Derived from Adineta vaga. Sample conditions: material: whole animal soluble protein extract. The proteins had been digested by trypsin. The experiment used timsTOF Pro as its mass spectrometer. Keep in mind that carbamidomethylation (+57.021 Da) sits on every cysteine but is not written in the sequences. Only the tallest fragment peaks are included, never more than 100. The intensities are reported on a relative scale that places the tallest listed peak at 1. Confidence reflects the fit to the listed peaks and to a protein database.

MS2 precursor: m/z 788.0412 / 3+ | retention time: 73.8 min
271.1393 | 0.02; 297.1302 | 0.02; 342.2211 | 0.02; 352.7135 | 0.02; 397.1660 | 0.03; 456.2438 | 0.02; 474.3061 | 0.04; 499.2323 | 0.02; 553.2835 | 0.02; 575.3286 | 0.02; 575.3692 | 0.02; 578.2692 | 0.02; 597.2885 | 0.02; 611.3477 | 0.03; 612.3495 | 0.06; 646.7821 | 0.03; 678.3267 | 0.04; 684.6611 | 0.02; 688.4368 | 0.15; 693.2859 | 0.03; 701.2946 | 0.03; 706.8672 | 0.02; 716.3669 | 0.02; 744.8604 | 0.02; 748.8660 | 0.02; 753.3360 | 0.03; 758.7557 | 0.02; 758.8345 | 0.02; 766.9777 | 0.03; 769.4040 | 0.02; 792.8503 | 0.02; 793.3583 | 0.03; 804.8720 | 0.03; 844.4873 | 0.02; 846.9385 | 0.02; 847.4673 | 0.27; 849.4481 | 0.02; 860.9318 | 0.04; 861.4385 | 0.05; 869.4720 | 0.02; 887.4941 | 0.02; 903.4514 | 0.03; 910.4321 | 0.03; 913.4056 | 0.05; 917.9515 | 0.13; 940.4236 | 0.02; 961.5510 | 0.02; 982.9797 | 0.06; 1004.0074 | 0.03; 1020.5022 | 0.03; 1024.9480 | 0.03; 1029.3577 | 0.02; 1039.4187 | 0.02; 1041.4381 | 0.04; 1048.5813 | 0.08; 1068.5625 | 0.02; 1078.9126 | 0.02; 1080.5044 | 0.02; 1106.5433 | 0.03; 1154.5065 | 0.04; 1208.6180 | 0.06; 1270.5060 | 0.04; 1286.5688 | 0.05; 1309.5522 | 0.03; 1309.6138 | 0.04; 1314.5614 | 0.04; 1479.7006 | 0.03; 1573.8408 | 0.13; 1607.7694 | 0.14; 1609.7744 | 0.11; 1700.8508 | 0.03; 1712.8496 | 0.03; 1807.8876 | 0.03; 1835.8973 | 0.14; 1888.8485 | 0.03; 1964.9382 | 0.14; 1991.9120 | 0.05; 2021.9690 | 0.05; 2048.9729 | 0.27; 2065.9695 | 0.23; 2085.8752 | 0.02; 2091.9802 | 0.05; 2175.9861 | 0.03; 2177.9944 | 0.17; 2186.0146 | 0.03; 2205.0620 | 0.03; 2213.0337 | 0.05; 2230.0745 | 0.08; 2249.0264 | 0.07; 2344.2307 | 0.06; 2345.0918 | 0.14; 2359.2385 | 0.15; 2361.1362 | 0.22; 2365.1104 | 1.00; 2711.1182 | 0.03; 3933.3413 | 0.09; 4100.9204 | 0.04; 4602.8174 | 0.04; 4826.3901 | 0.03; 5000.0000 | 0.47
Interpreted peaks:
  474.3061 y4+
  688.4368 y6+
  961.5510 y8+
  1048.5813 y9+
  1208.6180 y10+
  2177.9944 y18+
  2249.0264 y19+
  1041.4381 b9+
  1154.5065 b10+
  1314.5614 b11+
  701.2946 b12++
  1888.8485 b16+
  1080.5044 y18-H2O++
Putative peptide: IAICSDHEDICSLCLTVLSR
Conf.: good, 90%
Modified residues: only the fixed ones; Calculated mass: 2361.1127 Da; Stretches of unproven order: I3-D9, L13-C14, L15-T16, V17-R20